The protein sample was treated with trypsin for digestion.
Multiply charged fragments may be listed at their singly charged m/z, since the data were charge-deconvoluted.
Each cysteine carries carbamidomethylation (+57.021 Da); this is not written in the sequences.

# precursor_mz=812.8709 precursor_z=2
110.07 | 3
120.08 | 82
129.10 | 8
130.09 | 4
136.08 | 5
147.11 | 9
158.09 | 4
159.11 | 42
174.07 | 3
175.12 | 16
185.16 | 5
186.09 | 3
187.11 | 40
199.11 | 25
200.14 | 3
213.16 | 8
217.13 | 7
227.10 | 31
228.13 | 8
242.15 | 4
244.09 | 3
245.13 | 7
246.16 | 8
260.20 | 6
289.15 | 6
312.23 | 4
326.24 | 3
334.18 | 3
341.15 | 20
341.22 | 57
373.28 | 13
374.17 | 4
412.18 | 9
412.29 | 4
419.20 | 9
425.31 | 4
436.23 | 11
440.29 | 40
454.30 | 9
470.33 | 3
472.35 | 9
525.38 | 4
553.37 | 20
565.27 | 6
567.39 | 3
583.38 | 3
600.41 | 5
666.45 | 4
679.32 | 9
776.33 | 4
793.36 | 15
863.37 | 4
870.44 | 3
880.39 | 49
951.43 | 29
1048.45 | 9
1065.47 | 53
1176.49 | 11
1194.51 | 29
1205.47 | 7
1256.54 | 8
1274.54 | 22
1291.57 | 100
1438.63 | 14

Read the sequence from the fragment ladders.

The precursor appears at m/z 812.8709 with charge 2+; its neutral mass is 1623.727 Da.

y ladder, starting at 19.018 for water plus a proton, read from the C-terminus:
y1 175.12: +156.10 = R
y2 246.16: +71.04 = A
y3 436.23: +190.07 = W(+3.99)
y4 565.27: +129.04 = E
y5 679.32: +114.05 = N
y6 793.36: +114.04 = N
y7 880.39: +87.03 = S
y8 951.43: +71.04 = A
y9 1065.47: +114.04 = N
y10 1194.51: +129.04 = E
y11 1291.57: +97.06 = P
y12 1438.63: +147.06 = F
Remainder from the last y ion to MH+: 186.10 = a gap that fits S + V (order open)

Beginning at a proton (1.007), read the b ions from the N-terminus:
b2 187.11: +186.10 = a gap that fits S + V (order open)
b3 334.18: +147.07 = F

Reading, N- to C-terminus: <186.10>FPENASNNEW(kyn)AR (unresolved stretches are given as masses).

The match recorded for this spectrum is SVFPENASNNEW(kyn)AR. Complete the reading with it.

- SV: calculated 186.100, observed 186.10
Its calculated mass is 1623.728 Da, and the precursor gives 1623.727.

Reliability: 90%
Peak labels: 1291.57 -> y11 | 120.08 -> immonium F | 1065.47 -> y9 | 880.39 -> y7 | 159.11 -> a2 | 187.11 -> b2 | 227.10 -> int PE | 1194.51 -> y10 | 951.43 -> y8 | 199.11 -> int PE-CO | 1274.54 -> y11-NH3 | 341.15 -> int PEN | 175.12 -> y1 | 793.36 -> y6 | 1438.63 -> y12 | 436.23 -> y3 | 679.32 -> y5 | 419.20 -> y3-NH3 | 412.18 -> int PENA | 1048.45 -> y9-NH3 | 246.16 -> y2 | 245.13 -> int FP | 217.13 -> int FP-CO | 565.27 -> y4 | 374.17 -> int FPE | 776.33 -> y6-NH3 | 158.09 -> y1-NH3 | 863.37 -> y7-NH3 | 334.18 -> b3 | 244.09 -> int EN | 186.09 -> int NA